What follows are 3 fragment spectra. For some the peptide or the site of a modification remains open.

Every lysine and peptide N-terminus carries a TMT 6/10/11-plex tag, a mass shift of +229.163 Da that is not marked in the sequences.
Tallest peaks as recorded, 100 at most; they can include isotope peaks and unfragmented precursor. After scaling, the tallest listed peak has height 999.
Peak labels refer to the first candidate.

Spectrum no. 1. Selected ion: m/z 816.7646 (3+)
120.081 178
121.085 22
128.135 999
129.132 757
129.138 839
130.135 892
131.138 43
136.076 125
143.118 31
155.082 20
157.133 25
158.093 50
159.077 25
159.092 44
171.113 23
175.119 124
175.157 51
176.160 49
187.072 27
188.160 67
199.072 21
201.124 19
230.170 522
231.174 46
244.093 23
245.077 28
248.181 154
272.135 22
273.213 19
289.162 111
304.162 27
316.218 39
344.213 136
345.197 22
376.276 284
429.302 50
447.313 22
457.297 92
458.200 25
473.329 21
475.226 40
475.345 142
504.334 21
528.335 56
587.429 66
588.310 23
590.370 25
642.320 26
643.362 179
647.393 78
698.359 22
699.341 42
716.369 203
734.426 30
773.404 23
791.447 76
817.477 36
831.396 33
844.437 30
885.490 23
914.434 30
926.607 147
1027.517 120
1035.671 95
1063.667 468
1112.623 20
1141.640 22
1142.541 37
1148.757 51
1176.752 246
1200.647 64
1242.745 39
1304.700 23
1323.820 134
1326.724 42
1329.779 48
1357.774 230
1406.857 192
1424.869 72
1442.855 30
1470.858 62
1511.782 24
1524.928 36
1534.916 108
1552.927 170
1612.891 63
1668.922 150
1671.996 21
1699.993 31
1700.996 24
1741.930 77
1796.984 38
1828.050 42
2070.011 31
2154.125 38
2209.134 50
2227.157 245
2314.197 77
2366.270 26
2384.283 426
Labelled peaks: y1 = 175.119 | y3 = 289.162 | y5 = 475.226 | y6 = 588.310 | y7 = 716.369 | y8 = 831.396 | b1 = 344.213 | b2 = 457.297 | b3 = 528.335 | b4 = 643.362 | b6 = 885.490 | b7 = 1242.745 | b8 = 1357.774 | b9 = 1470.858 | y1-NH3 = 158.093 | y3-NH3 = 272.135 | y5-NH3 = 458.200 | y7-H2O = 698.359 | y7-NH3 = 699.341 | y9-CH4SO = 914.434 | y10-CH4SO = 1027.517 | y11-CH4SO = 1142.541 | y12-H2O^2+ = 773.404 | y13-CH4SO = 1612.891 | y14-CH4SO = 1741.930 | b11-CH4SO = 1668.922 | b12-CH4SO = 1796.984 | a1 = 316.218 | a2 = 429.302 | a8 = 1329.779 | a9 = 1442.855 | int(GEG) = 244.093 | intact tag = 230.170 | reporter = 128.135 | reporter = 129.132 | reporter = 129.138 | reporter = 130.135 | reporter = 131.138 | intact tag M+1 = 231.174
Best hit: NLADEIKDLM[Oxidation]DQIGEGGR (prob. 99%)
PTMs: oxidation on M10
Chemical formula: C97[13C]8H176N26[15N]2O36S
Precursor error: -0.5 ppm
Precursor neutral mass: 2447.272 Da
Residues whose order the peaks leave open: E5-I6, G14-E15

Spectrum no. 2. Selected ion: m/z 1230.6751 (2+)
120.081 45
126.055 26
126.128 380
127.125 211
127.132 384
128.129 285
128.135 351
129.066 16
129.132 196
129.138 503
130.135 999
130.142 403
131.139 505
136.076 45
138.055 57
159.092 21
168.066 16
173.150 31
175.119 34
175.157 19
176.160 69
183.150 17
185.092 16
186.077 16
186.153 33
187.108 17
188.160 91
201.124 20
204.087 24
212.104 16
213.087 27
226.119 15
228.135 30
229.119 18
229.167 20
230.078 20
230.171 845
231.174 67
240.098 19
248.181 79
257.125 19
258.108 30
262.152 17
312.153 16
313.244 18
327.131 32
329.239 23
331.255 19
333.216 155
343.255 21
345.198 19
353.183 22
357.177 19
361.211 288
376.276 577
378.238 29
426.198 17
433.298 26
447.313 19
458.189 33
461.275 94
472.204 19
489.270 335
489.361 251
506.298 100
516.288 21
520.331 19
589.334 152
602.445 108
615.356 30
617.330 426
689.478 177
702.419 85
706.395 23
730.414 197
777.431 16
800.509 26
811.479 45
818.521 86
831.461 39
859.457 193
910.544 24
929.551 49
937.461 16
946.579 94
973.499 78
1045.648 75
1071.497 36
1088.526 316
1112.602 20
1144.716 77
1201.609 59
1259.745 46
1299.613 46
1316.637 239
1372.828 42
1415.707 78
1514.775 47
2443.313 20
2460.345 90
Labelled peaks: y1 = 376.276 | y2 = 489.361 | y3 = 602.445 | y4 = 689.478 | y5 = 818.521 | y6 = 946.579 | y7 = 1045.648 | y8 = 1144.716 | y9 = 1259.745 | y10 = 1372.828 | b1 = 361.211 | b2 = 489.270 | b3 = 617.330 | b4 = 730.414 | b5 = 859.457 | b6 = 973.499 | b7 = 1088.526 | b8 = 1201.609 | b9 = 1316.637 | b10 = 1415.707 | b11 = 1514.775 | y5-H2O = 800.509 | y6-NH3 = 929.551 | b7-NH3 = 1071.497 | b9-NH3 = 1299.613 | a1 = 333.216 | a2 = 461.275 | a3 = 589.334 | a4 = 702.419 | a5 = 831.461 | parent = 2460.345 | int(SL) = 201.124 | int(VQ) = 228.135 | int(DI) = 229.119 | int(ND) = 230.078 | int(QE-H2O) = 240.098 | int(QQ) = 257.125 | int(QE) = 258.108 | int(LEN) = 357.177 | int(NDID) = 458.189 | int(LEND) = 472.204 | intact tag = 230.171 | reporter = 126.128 | reporter = 127.125 | reporter = 127.132 | reporter = 128.129 | reporter = 128.135 | reporter = 129.132 | reporter = 129.138 | reporter = 130.135 | reporter = 130.142 | reporter = 131.139 | intact tag M+1 = 231.174
Best hit: MQQLENDIDVVQESLLK (prob. 99%)
PTMs: only the fixed ones
Chemical formula: C101[13C]8H184N24[15N]2O35S
Precursor error: +0.4 ppm
Precursor neutral mass: 2459.336 Da
Residues whose order the peaks leave open: none

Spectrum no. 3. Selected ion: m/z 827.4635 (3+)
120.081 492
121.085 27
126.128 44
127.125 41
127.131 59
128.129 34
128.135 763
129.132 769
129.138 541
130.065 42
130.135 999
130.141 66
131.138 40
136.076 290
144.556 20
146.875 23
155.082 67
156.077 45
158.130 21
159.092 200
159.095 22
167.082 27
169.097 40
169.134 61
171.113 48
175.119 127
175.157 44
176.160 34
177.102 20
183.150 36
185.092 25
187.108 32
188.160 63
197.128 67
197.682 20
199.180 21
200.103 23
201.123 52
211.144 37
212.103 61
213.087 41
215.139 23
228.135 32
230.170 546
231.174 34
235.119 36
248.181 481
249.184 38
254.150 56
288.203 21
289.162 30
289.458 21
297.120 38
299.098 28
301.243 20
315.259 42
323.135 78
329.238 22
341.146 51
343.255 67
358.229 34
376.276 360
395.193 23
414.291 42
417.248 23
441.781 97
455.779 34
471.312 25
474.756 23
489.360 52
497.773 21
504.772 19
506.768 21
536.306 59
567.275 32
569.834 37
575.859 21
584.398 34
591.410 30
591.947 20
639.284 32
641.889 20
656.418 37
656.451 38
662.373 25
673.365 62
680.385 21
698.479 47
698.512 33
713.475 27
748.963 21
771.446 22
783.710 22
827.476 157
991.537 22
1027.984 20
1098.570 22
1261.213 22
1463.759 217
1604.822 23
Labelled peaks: none
Best hit: none found
Precursor neutral mass: 2479.369 Da

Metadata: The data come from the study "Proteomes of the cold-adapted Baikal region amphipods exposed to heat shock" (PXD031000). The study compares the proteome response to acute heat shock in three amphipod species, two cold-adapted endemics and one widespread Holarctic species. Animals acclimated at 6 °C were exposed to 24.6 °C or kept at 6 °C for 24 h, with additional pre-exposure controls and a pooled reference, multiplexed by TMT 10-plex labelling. Recorded for this sample: organism: Eulimnogammarus verrucosus; material: whole body; mixed conditions: heat shock (24.6 °C, 24 h), control 6 °C before and after exposition, pooled reference. Enzyme used for proteolysis: trypsin. Acquisition was done on Q Exactive. Multiply charged fragments may be listed at their singly charged m/z, since the data were charge-deconvoluted.